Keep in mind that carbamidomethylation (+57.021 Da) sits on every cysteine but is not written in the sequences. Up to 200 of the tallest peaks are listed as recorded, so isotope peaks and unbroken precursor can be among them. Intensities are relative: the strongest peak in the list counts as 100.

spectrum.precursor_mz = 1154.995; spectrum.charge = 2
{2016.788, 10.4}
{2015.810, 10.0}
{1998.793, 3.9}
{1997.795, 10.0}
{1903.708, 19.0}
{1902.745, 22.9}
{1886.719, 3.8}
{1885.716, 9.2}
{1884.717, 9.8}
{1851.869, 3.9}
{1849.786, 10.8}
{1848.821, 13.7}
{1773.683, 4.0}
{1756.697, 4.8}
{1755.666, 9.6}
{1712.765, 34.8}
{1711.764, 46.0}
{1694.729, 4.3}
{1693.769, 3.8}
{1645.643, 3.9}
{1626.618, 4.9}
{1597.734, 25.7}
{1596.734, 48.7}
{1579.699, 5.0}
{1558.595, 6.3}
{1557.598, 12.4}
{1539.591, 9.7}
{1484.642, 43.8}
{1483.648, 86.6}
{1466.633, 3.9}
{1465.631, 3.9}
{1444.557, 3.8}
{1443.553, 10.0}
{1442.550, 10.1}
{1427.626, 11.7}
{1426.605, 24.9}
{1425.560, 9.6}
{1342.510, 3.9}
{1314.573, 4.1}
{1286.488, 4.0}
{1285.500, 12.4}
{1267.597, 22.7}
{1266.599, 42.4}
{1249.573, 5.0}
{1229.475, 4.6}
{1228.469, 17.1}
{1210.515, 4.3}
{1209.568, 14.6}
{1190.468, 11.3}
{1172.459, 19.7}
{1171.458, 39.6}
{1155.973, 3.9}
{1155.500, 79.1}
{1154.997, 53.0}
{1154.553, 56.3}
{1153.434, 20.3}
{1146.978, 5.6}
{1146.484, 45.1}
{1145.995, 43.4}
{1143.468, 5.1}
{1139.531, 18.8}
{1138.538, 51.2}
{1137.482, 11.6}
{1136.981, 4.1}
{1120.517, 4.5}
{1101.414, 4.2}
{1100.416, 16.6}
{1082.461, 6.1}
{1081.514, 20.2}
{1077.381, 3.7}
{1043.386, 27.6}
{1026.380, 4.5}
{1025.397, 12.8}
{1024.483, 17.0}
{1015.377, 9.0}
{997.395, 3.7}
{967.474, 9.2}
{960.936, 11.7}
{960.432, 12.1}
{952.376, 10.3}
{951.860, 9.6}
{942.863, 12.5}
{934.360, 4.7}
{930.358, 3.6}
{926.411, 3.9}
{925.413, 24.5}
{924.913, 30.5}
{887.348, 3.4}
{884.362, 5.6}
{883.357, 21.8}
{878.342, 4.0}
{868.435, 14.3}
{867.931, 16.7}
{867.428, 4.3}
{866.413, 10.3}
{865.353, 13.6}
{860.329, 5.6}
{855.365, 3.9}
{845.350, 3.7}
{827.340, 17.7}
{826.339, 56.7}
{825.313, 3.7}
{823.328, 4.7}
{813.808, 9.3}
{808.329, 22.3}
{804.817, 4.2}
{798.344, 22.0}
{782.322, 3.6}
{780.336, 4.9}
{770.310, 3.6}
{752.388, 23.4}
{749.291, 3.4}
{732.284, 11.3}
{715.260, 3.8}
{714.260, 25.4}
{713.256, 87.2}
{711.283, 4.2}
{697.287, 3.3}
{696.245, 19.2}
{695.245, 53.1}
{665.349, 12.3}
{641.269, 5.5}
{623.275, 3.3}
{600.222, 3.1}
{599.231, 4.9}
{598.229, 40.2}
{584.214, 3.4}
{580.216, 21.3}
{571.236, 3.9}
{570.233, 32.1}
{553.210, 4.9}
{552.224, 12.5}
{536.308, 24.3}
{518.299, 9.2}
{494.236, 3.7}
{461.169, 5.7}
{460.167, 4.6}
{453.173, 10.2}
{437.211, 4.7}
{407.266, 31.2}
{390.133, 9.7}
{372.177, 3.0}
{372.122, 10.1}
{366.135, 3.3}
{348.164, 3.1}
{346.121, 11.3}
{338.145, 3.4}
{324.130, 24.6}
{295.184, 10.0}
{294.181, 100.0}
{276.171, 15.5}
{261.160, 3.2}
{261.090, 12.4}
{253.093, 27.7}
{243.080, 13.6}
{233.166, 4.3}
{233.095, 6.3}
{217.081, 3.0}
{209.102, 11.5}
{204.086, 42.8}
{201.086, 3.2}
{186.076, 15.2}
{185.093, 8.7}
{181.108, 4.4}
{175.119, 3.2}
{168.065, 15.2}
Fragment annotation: 294.181 = y2 +FK, 407.266 = y3 +I, 536.308 = y4 +E, 665.349 = y5 +E, 752.388 = y6 +S, 967.474 = y8 +TN, 1024.483 = y9 +G, 1081.514 = y10 +G, 1138.538 = y11 +G, 1209.568 = y12 +A, 1266.599 = y13 +G, 1483.648 = y15 +GC, 1596.734 = y16 +L, 1711.764 = y17 +D, 1848.821 = y18 +H, 924.913 = y18^2+, 960.432 = y19^2+ +A, 261.090 = b2 +EM, 390.133 = b3 +E, 461.169 = b4 +A, 598.229 = b5 +H, 713.256 = b6 +D, 826.339 = b7 +L, 883.357 = b8 +G, 1043.386 = b9 +C, 1100.416 = b10 +G, 1171.458 = b11 +A, 1228.469 = b12 +G, 1285.500 = b13 +G, 1342.510 = b14 +G, 1557.598 = b16 +TN, 1773.683 = b18 +SE, 887.348 = b18^2+, 1902.745 = b19 +E, 951.860 = b19^2+, 2015.810 = b20 +I, 276.171 = y2-H2O, 518.299 = y4-H2O, 1120.517 = y11-H2O, 1249.573 = y13-NH3, 1465.631 = y15-H2O, 1466.633 = y15-NH3, 1579.699 = y16-NH3, 1693.769 = y17-H2O, 1694.729 = y17-NH3, 243.080 = b2-H2O, 372.122 = b3-H2O, 580.216 = b5-H2O, 695.245 = b6-H2O, 808.329 = b7-H2O, 865.353 = b8-H2O, 1425.560 = b15-H2O, 1539.591 = b16-H2O, 770.310 = b16-H2O^2+, 1626.618 = b17-H2O, 813.808 = b17-H2O^2+, 1755.666 = b18-H2O, 878.342 = b18-H2O^2+, 1884.717 = b19-H2O, 942.863 = b19-H2O^2+, 1997.795 = b20-H2O, 233.095 = a2, 570.233 = a5, 798.344 = a7, 855.365 = a8, 1145.995 = prec-H2O^2+, 1154.997 = prec^2+, 181.108 = internal AH-CO, 201.086 = internal EA, 209.102 = internal AH, 217.081 = internal SE, 233.166 = internal IF-CO, 253.093 = internal HD, 261.160 = internal IF, 324.130 = internal AHD, 338.145 = internal EAH, 346.121 = internal GCGA, 372.177 = internal EEI, 437.211 = internal AHDL, 453.173 = internal EAHD, 460.167 = internal NSEE, 295.184 = y2 13C, 571.236 = a5 13C, 599.231 = b5 13C, 696.245 = b6-H2O 13C, 714.260 = b6 13C, 715.260 = b6 13C2, 827.340 = b7 13C, 884.362 = b8 13C, 925.413 = y18^2+ 13C, 960.936 = y19^2+ 13C, 1101.414 = b10 13C, 1155.500 = prec^2+ 13C, 1172.459 = b11 13C, 1229.475 = b12 13C, 1267.597 = y13 13C, 1484.642 = y15 13C, 1558.595 = b16 13C, 1597.734 = y16 13C, 1712.765 = y17 13C, 1885.716 = b19-H2O 13C, 1886.719 = b19-H2O 13C2, 1998.793 = b20-H2O 13C
Proposed peptides:
1) EMEAHDLGCGAGGGTNSEEIFK | secure, 99%
Formula: C94H145N27O37S2
Matched intensity: 76%
Bonds covered: 18 of 21
Measured neutral mass: 2307.975 Da

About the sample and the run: The biological material was derived from Dreissena polymorpha. Digestion: trypsin. Spectra from Q Exactive HF.